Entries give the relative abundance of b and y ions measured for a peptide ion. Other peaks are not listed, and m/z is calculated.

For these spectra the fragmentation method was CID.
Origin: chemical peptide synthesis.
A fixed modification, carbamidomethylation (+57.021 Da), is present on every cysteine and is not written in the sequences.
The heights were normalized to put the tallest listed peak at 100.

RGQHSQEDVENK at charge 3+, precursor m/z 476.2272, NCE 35
147.113 <7> = y1
195.603 <2> = y3++
214.130 <4> = b2
240.127 <6> = b4++
261.156 <36> = y2
283.643 <6> = b5++
302.650 <4> = y5++
342.188 <5> = b3
347.673 <6> = b6++
367.172 <2> = y6++
390.198 <8> = y3
412.194 <6> = b7++
431.201 <6> = y7++
469.707 <100> = b8++
479.247 <7> = b4
489.267 <14> = y4
519.242 <25> = b9++
543.247 <10> = y9++
566.279 <18> = b5
583.763 <69> = b10++
604.294 <12> = y5
635.787 <5> = y11++
640.784 <18> = b11++
694.338 <5> = b6
733.336 <6> = y6
823.381 <2> = b7
861.395 <6> = y7
938.407 <7> = b8
948.427 <5> = y8

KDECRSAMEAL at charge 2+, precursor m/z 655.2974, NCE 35
203.139 <2> = y2
244.129 <6> = b2
332.182 <5> = y3
373.172 <3> = b3
424.190 <3> = b7++
463.222 <2> = y4
489.710 <17> = b8++
533.202 <3> = b4
534.259 <2> = y5
554.232 <81> = b9++
589.750 <100> = b10++
689.304 <6> = b5
776.336 <3> = b6
777.392 <4> = y7
847.373 <12> = b7
937.423 <16> = y8
978.413 <15> = b8
1066.466 <18> = y9
1107.456 <8> = b9
1178.493 <2> = b10
1181.493 <29> = y10

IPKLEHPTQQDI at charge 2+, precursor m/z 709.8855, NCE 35
211.144 <2> = b2
247.129 <2> = y2
339.239 <6> = b3
375.187 <3> = y3
408.242 <1> = b7++
452.323 <6> = b4
458.766 <2> = b8++
503.246 <3> = y4
522.795 <4> = b9++
581.366 <20> = b5
586.825 <39> = b10++
604.294 <4> = y5
604.817 <36> = y10++
644.338 <92> = b11++
653.344 <100> = y11++
701.346 <90> = y6
718.425 <38> = b6
815.477 <2> = b7
838.405 <17> = y7
916.525 <8> = b8
967.448 <4> = y8
1044.584 <13> = b9
1080.532 <12> = y9
1172.642 <1> = b10
1208.627 <6> = y10

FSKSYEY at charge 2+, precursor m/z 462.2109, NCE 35
182.081 <59> = y1
235.108 <9> = b2
311.124 <4> = y2
345.161 <3> = y5++
363.203 <6> = b3
371.674 <22> = b6++
388.677 <2> = y6++
450.235 <4> = b4
474.187 <1> = y3
561.219 <2> = y4
613.298 <9> = b5
689.314 <21> = y5
742.341 <100> = b6
776.346 <14> = y6

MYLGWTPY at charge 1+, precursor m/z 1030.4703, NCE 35
380.182 <8> = y3
408.195 <3> = b3
465.217 <2> = b4
566.261 <5> = y4
623.282 <11> = y5
651.296 <16> = b5
736.366 <16> = y6
752.344 <100> = b6
849.396 <3> = b7
899.430 <2> = y7

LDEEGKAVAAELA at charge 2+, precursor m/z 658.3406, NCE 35
203.139 <8> = y2
229.118 <4> = b2
332.182 <11> = y3
358.161 <3> = b3
403.219 <6> = y4
415.243 <2> = y9++
421.716 <1> = b8++
457.235 <3> = b9++
474.256 <22> = y5
479.764 <2> = y10++
487.203 <10> = b4
492.753 <5> = b10++
544.225 <8> = b5
557.275 <100> = b11++
573.324 <11> = y6
601.799 <17> = y12++
613.817 <100> = b12++
644.361 <9> = y7
672.320 <11> = b6
743.357 <10> = b7
772.456 <5> = y8
829.478 <10> = y9
842.425 <55> = b8
913.463 <30> = b9
958.520 <6> = y10
984.500 <50> = b10
1087.563 <3> = y11
1113.542 <68> = b11

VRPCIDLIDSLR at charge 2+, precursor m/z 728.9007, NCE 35
256.177 <7> = b2
288.203 <1> = y2
358.719 <2> = y6++
371.189 <2> = b6++
375.235 <56> = y3
427.731 <2> = b7++
472.774 <3> = y8++
484.273 <3> = b8++
490.262 <6> = y4
513.260 <2> = b4
585.303 <4> = b10++
601.316 <25> = y10++
603.346 <5> = y5
626.344 <4> = b5
641.845 <2> = b11++
679.366 <6> = y11++
716.430 <78> = y6
741.371 <64> = b6
831.457 <11> = y7
854.455 <7> = b7
944.541 <7> = y8
967.539 <12> = b8
1082.566 <100> = b9
1104.572 <4> = y9
1169.598 <4> = b10
1201.625 <72> = y10
1282.682 <10> = b11

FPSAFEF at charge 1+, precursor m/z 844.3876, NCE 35
245.128 <3> = b2
295.129 <2> = y2
332.160 <6> = b3
403.198 <29> = b4
442.197 <2> = y3
513.234 <1> = y4
550.266 <48> = b5
600.266 <2> = y5
679.309 <100> = b6
697.319 <28> = y6

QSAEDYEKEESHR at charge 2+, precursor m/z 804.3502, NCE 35
287.135 <1> = b3
312.178 <7> = y2
393.199 <1> = y6++
399.210 <40> = y3
416.178 <1> = b4
457.720 <1> = y7++
476.206 <1> = b8++
528.253 <43> = y4
531.205 <6> = b5
539.252 <40> = y8++
596.765 <46> = y9++
605.249 <5> = b10++
648.765 <4> = b11++
657.295 <46> = y5
661.286 <4> = y10++
694.268 <3> = b6
696.805 <22> = y11++
740.321 <40> = y12++
785.390 <100> = y6
823.310 <4> = b7
914.433 <32> = y7
951.405 <5> = b8
1077.496 <66> = y8
1080.448 <8> = b9
1192.523 <36> = y9
1209.491 <12> = b10
1296.523 <2> = b11
1321.566 <8> = y10
1392.603 <4> = y11
1433.582 <6> = b12